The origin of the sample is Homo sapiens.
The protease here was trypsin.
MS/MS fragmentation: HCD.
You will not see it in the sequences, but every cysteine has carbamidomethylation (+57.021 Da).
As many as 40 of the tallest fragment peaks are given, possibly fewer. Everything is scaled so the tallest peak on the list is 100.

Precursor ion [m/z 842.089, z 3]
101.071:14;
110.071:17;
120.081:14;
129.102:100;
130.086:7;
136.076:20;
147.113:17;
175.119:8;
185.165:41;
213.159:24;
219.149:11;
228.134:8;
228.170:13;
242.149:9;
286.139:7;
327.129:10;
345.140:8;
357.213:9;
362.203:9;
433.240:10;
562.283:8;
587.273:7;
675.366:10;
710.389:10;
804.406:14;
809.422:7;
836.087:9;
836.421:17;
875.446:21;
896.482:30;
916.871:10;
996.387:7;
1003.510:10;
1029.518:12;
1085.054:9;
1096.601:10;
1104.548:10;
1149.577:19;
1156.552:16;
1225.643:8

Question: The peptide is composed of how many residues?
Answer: The peptide has 21 residues.

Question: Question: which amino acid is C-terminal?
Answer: Lysine (K).

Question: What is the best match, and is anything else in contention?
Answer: VLSEWKQKYEETQAELEASQK
Confidence: 99%

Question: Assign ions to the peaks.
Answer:
y1: 147.11
y3: 362.20
y4: 433.24
y5: 562.28
y6: 675.37
y7: 804.41
y8: 875.45
y9: 1003.51
y10: 1104.55
y19^2: 1156.55
b2: 213.16
y1-H2O: 129.10
y1-NH3: 130.09
a2: 185.17
parent-H2O^3: 836.09
parent-NH3^3: 836.42
Imm-Q: 101.07
Imm-Y: 136.08